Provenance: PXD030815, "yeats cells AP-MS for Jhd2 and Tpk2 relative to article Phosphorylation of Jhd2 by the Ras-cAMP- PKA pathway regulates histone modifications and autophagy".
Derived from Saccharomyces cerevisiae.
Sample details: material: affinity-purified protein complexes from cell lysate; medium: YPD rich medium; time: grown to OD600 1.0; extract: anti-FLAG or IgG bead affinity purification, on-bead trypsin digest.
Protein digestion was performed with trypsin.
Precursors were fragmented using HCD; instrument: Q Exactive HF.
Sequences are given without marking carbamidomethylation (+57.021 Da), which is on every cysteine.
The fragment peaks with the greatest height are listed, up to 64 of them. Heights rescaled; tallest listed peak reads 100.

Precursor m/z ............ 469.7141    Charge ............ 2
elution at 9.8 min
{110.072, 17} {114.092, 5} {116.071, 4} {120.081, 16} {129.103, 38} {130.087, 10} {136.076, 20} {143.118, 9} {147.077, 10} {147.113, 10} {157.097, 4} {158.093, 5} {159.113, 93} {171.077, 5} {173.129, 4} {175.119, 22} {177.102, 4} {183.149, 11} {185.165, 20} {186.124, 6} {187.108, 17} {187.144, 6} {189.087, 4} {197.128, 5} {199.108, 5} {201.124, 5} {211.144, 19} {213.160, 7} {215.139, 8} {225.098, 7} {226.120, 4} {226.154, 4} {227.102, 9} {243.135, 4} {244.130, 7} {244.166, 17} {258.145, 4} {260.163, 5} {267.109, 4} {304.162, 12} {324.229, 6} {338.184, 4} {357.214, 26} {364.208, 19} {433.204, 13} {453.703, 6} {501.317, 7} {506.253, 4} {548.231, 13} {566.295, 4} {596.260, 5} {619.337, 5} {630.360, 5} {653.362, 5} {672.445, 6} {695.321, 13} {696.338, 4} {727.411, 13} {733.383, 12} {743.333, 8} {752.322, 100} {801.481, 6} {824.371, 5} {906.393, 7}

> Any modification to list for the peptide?
The answer is no.

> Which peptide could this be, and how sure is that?
SVGFDEER
Match probability: 0.99

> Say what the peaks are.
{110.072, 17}[none] {114.092, 5}[none] {116.071, 4}[none] {120.081, 16}[imm F] {129.103, 38}[none] {130.087, 10}[none] {136.076, 20}[none] {143.118, 9}[none] {147.077, 10}[none] {147.113, 10}[none] {157.097, 4}[none] {158.093, 5}[y(1)-NH3] {159.113, 93}[a(2)] {171.077, 5}[none] {173.129, 4}[none] {175.119, 22}[y(1)] {177.102, 4}[none] {183.149, 11}[none] {185.165, 20}[none] {186.124, 6}[none] {187.108, 17}[b(2)] {187.144, 6}[none] {189.087, 4}[none] {197.128, 5}[none] {199.108, 5}[none] {201.124, 5}[none] {211.144, 19}[none] {213.160, 7}[none] {215.139, 8}[none] {225.098, 7}[none] {226.120, 4}[b(3)-H2O] {226.154, 4}[none] {227.102, 9}[none] {243.135, 4}[none] {244.130, 7}[b(3)] {244.166, 17}[none] {258.145, 4}[none] {260.163, 5}[none] {267.109, 4}[none] {304.162, 12}[y(2)] {324.229, 6}[none] {338.184, 4}[none] {357.214, 26}[none] {364.208, 19}[none] {433.204, 13}[y(3)] {453.703, 6}[none] {501.317, 7}[none] {506.253, 4}[none] {548.231, 13}[y(4)] {566.295, 4}[none] {596.260, 5}[none] {619.337, 5}[none] {630.360, 5}[none] {653.362, 5}[none] {672.445, 6}[none] {695.321, 13}[none] {696.338, 4}[none] {727.411, 13}[none] {733.383, 12}[none] {743.333, 8}[none] {752.322, 100}[y(6)] {801.481, 6}[none] {824.371, 5}[none] {906.393, 7}[none]